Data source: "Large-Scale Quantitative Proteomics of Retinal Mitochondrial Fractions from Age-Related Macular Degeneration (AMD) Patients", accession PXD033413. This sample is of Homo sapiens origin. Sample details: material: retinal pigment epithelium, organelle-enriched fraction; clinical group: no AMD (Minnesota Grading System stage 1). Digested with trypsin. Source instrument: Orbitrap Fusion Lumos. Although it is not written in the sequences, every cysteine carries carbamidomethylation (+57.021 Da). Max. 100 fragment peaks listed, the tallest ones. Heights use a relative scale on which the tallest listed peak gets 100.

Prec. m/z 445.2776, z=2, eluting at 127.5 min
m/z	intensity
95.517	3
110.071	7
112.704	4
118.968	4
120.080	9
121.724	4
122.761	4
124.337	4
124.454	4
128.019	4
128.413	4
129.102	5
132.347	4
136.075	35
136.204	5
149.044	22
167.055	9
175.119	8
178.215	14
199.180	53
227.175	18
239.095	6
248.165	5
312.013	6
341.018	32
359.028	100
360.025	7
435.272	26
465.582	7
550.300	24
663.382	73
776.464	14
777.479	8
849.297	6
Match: LLLDLFR 99%
Theoretical neutral mass: 888.5433 Da; Precursor error: -3.0 ppm; Species: Homo sapiens
Annotated peaks: 175.119 y1 | 435.272 y3 | 550.300 y4 | 663.382 y5 | 776.464 y6 | 227.175 b2 | 199.180 a2 | 120.080 immonium F